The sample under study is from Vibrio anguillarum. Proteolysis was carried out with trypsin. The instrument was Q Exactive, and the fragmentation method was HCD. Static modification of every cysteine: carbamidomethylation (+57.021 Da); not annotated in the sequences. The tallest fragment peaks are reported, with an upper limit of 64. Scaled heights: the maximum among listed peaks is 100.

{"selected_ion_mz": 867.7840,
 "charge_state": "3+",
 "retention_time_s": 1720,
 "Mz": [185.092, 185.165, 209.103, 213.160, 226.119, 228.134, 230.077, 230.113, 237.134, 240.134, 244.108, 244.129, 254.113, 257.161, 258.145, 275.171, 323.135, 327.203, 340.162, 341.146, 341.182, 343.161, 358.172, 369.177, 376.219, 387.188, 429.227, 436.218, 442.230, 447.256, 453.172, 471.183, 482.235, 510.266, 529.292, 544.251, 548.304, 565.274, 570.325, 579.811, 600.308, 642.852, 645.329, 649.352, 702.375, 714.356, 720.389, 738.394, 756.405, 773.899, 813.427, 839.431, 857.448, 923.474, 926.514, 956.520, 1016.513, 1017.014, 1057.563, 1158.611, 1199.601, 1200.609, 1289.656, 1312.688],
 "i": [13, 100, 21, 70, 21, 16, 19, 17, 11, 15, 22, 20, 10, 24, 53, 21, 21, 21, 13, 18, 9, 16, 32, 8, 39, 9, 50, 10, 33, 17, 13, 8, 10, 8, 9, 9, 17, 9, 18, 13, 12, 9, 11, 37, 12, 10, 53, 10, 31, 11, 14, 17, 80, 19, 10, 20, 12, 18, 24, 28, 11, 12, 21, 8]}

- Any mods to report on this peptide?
  None.

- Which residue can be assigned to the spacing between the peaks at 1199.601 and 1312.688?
  A residue mass of 113.084, that of leucine or isoleucine (L/I), matches the observed gap of 113.087.

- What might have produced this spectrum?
  VLNDKWGIESGLMTTVHATTATQK, 0.99

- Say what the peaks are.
  185.165 -> a2, 209.103 -> internal HA, 213.160 -> b2, 228.134 -> internal LN, 230.077 -> internal ND, 230.113 -> internal TQ, 237.134 -> internal VH, 244.108 -> internal WG, 244.129 -> internal DK, 257.161 -> y2-H2O, 258.145 -> y2-NH3, 275.171 -> y2, 327.203 -> b3, 343.161 -> internal LND, 358.172 -> internal NDK, 376.219 -> y3, 387.188 -> internal GIES, 429.227 -> y8(2+), 442.230 -> b4, 447.256 -> y4, 544.251 -> internal NDKW, 548.304 -> y5, 570.325 -> b5, 579.811 -> y11(2+), 600.308 -> b11(2+), 645.329 -> y12(2+), 649.352 -> y6, 702.375 -> y7-H2O, 720.389 -> y7, 738.394 -> b6-H2O, 756.405 -> b6, 773.899 -> y15(2+), 813.427 -> b7, 839.431 -> y8-H2O, 857.448 -> y8, 923.474 -> y18(2+), 926.514 -> b8, 956.520 -> y9, 1016.513 -> y19(2+), 1017.014 -> y19(2+) iso1, 1057.563 -> y10, 1158.611 -> y11, 1199.601 -> b11, 1200.609 -> b11 iso1, 1289.656 -> y12, 1312.688 -> b12

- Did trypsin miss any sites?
  Missed after K5; count 1.

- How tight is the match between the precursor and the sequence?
  The m/z calculates to 867.7829, so the error is +1.3 ppm.

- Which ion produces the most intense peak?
  The peak at m/z 185.165 is assigned to a2, which represents the first 2 residues (VL), charge 1+, minus CO.